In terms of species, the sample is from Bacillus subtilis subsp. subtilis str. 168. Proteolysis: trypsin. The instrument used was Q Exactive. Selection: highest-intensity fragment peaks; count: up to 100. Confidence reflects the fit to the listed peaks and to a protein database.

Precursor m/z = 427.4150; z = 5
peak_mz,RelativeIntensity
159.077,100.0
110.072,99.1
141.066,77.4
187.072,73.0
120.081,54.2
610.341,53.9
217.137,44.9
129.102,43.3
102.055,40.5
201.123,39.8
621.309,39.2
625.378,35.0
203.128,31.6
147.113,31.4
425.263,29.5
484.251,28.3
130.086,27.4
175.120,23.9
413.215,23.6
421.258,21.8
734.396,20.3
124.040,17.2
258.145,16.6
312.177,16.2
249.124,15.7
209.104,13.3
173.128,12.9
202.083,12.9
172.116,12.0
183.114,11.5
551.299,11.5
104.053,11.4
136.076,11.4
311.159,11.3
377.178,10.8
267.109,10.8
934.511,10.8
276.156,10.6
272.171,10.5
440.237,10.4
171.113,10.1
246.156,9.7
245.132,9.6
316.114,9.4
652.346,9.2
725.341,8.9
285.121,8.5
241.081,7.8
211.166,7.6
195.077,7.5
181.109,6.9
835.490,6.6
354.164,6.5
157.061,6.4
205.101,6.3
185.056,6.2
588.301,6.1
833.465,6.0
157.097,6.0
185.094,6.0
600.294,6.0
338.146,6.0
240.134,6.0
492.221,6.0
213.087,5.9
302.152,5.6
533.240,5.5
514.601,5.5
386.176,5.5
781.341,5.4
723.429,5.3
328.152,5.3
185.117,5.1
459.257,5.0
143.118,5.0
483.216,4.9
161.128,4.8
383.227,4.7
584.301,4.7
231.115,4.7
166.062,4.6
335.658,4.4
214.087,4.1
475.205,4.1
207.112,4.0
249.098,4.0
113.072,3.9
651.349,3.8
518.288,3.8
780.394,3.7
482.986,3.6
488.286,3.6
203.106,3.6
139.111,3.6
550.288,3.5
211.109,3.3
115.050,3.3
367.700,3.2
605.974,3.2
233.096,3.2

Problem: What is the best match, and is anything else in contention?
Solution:
1) IGEEFGGRDHTTVIHAHEK [confident]

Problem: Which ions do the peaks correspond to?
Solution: 147.113 (y1), 276.156 (y2), 413.215 (y3), 207.112 (y3^2), 484.251 (y4), 621.309 (y5), 311.159 (y5^2), 734.396 (y6), 367.700 (y6^2), 833.465 (y7), 934.511 (y8), 312.177 (y8^3), 518.288 (y9^2), 171.113 (b2), 129.102 (y1-H2O), 130.086 (y1-NH3), 258.145 (y2-H2O), 302.152 (y5-H2O^2), 143.118 (a2), 316.114 (GEE internal), 338.146 (AHE internal), 386.176 (GGRD internal), 421.258 (VIHA internal), 475.205 (HAHE internal), 102.055 (immonium E), 110.072 (immonium H), 120.081 (immonium F)

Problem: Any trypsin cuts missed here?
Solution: 1, namely after R8.

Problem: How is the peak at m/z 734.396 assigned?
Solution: It is y6 at m/z 734.396: the last 6 residues (IHAHEK), charge 1+.

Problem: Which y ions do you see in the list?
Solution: y1, y2, y3, y4, y5, y6, y7, y8 and y9.

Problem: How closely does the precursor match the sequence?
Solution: Calculated m/z 427.4153 implies an error of -0.6 ppm.